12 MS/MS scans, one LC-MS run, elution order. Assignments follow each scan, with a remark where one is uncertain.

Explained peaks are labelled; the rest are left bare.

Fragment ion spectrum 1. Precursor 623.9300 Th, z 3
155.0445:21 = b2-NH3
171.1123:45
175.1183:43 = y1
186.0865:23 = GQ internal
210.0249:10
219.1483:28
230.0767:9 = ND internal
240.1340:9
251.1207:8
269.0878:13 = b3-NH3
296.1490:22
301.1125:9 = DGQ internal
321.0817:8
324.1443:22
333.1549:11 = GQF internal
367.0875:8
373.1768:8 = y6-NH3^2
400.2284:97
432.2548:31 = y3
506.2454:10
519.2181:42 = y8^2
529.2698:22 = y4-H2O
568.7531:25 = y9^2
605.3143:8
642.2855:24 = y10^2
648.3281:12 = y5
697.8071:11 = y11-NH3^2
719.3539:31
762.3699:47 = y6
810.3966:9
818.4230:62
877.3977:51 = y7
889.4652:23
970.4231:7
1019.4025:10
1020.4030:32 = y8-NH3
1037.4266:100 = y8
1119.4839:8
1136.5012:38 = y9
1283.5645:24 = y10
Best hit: GNNDGQFVC(cam)DNTDKER via the M+1 peak
P(correct): 0.70
Next best: GNN(deam)DGQFVC(cam)DNTDKER (prob. 0.15); GNNDGQ(deam)FVC(cam)DNTDKER (prob. 0.05)

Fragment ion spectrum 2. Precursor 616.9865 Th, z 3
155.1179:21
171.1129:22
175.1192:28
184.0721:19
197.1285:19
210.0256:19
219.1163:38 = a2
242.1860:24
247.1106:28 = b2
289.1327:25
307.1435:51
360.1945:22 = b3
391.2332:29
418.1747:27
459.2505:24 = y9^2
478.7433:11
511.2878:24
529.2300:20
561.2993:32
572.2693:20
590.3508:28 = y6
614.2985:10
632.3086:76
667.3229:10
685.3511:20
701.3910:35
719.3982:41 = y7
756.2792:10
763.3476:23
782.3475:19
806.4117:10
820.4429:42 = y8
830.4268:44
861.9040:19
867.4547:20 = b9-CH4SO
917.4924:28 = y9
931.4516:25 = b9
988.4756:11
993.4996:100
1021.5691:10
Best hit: M(ox)VLKAEGADPTEATATVK via the M+1 peak
P(correct): 0.90

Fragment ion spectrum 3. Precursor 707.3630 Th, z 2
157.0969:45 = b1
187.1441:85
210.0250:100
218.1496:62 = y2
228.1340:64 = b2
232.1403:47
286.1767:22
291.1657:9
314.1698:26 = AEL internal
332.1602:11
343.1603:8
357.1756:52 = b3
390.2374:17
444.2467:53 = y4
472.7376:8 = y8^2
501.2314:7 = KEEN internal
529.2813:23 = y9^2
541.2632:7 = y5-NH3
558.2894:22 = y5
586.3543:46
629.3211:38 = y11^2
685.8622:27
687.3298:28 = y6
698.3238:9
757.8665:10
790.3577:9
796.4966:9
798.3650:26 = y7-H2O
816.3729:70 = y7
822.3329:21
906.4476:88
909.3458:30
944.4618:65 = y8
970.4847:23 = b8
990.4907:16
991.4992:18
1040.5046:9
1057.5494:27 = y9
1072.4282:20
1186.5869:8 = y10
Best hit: (carb)-IAELKEENPEAK
P(correct): 0.90

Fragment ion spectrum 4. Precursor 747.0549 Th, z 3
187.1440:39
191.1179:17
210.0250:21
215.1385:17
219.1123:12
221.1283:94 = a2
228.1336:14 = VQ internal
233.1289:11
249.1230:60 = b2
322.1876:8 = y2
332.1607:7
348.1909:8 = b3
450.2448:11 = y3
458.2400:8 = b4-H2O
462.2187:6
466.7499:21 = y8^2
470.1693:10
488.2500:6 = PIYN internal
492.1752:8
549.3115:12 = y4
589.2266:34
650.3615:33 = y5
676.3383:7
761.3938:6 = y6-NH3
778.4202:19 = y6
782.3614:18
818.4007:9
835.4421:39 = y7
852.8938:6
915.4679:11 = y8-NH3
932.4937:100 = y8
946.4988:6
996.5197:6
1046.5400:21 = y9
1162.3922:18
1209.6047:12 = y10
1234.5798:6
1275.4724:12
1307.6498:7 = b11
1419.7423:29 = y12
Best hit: TFVQTDKPIYNPGQTVQFR
P(correct): 0.99

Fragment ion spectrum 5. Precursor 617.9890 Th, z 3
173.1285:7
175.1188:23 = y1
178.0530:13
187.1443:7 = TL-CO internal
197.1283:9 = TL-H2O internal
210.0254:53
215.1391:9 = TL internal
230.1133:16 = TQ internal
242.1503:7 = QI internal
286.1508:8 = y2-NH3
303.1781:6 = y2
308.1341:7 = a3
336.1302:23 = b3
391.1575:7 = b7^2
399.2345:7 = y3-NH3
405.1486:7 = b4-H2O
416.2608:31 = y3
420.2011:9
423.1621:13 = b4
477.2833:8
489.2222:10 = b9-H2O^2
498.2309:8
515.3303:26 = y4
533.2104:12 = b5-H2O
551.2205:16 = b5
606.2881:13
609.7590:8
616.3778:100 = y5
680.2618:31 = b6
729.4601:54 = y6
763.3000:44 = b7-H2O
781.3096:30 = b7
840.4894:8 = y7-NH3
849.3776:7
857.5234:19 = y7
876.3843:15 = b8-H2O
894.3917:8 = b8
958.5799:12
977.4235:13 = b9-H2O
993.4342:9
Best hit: TN(-nh3)HSQETLTQITVLQR
P(correct): 0.70

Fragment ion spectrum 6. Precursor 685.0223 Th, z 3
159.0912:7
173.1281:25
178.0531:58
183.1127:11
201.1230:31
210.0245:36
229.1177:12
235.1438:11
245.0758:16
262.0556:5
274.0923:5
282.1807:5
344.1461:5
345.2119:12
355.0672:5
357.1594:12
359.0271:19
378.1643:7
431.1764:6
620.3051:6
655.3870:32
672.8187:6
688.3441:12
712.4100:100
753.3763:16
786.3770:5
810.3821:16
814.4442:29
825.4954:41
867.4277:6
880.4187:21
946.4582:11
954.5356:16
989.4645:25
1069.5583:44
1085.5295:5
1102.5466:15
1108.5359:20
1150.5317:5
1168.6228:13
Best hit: unidentified

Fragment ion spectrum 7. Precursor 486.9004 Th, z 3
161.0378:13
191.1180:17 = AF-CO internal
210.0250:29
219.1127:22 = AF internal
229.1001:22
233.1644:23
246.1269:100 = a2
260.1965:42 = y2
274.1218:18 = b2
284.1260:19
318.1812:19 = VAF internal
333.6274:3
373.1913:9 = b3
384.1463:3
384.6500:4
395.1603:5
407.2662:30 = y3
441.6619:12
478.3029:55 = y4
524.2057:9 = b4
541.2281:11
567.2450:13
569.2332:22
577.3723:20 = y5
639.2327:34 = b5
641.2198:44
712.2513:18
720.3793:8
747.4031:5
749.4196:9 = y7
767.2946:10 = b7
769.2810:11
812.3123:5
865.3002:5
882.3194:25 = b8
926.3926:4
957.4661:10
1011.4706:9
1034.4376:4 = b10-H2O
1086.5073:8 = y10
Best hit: C(cam)LVEDAGDVAFIK plus a sodium ion in place of a proton (+21.982 Da), site not determined
P(correct): 0.90

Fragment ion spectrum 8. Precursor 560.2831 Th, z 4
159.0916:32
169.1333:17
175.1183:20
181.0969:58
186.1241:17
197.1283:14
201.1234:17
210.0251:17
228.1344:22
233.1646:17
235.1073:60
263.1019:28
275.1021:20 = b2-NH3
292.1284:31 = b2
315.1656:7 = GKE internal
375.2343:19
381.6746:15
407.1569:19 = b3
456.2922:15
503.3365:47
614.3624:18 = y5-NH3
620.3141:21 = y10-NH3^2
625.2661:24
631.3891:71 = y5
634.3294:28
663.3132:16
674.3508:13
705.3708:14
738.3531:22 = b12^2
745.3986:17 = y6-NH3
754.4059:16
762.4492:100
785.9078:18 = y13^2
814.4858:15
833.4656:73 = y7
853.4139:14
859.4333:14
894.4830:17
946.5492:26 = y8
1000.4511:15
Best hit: YQDFLGKEYM(ox)IAMQSLRK via the M+1 peak
P(correct): 0.90

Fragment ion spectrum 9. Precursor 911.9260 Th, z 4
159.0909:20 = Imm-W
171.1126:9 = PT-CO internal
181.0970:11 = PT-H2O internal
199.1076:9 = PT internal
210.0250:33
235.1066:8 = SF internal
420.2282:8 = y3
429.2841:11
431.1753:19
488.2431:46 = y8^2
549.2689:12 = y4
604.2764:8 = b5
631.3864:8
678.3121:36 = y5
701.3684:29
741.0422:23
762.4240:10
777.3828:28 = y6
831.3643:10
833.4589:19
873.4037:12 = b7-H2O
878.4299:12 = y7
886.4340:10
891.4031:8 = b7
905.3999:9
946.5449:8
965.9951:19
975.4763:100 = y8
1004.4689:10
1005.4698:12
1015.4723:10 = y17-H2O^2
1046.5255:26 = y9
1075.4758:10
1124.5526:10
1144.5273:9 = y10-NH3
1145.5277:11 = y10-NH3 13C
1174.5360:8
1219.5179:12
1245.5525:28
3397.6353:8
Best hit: VKC(cam)DTWTINSFADGEIKIDC(cam)QDAPTVEEC(cam)IK via the M+2 peak
P(correct): 0.85

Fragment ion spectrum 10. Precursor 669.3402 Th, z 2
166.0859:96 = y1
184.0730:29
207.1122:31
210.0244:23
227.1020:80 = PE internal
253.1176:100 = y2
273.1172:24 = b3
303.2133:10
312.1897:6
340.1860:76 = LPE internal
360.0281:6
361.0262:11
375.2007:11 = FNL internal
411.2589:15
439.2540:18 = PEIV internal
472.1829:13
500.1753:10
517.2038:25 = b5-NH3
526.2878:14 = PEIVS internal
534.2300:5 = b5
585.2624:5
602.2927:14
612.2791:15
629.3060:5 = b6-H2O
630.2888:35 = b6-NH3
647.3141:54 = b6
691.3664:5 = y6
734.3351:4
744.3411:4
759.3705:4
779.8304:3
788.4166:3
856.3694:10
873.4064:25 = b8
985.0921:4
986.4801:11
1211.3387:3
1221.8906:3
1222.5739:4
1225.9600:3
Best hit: SGQFNLPEIVSF
P(correct): 0.99

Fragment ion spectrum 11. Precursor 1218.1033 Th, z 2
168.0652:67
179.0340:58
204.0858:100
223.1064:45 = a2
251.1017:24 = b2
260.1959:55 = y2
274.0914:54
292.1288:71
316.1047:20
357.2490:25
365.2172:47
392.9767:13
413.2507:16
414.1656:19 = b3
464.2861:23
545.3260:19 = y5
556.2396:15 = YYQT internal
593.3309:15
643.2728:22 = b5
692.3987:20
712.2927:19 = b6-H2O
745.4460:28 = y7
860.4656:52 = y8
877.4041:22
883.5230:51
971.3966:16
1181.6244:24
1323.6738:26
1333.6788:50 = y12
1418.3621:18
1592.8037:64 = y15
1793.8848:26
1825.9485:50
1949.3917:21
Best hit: SYYQTSISTASSWLDSIDGLKL
P(correct): 0.90

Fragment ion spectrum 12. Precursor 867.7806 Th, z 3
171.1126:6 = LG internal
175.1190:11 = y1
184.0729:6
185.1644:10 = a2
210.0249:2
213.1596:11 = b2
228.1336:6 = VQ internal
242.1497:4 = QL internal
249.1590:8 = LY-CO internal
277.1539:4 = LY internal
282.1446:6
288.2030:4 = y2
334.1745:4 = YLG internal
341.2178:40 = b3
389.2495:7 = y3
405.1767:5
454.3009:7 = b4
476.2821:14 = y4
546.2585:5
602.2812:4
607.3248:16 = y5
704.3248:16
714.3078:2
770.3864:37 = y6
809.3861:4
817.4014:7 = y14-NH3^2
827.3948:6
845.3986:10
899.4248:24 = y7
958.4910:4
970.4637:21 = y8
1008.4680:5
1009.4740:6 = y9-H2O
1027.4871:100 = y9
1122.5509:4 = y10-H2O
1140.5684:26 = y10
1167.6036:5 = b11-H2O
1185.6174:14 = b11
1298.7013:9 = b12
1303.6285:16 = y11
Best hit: LVQLPTTTD(-h2o)SFLYLGAEYMSTIR
P(correct): 0.45
Next best: LVQLPTTT(-h2o)DSFLYLGAEYMSTIR (prob. 0.10); LVQLPT(-h2o)TTDSFLYLGAEYMSTIR (prob. 0.10); LVQLPTT(-h2o)TDSFLYLGAEYMSTIR (prob. 0.10)

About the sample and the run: The sample under study is from Salmo salar. Plasma diluted to 40 µg protein, in-solution trypsin digestion, ZipTip C18 cleanup; nanoLC on 50 cm Acclaim PepMap C18 coupled to Q Exactive, DDA top-10 HCD, label-free MS1 quantification with MaxQuant. Sample details: material: blood plasma. enzyme=trypsin. Mass spectrometer: Q Exactive.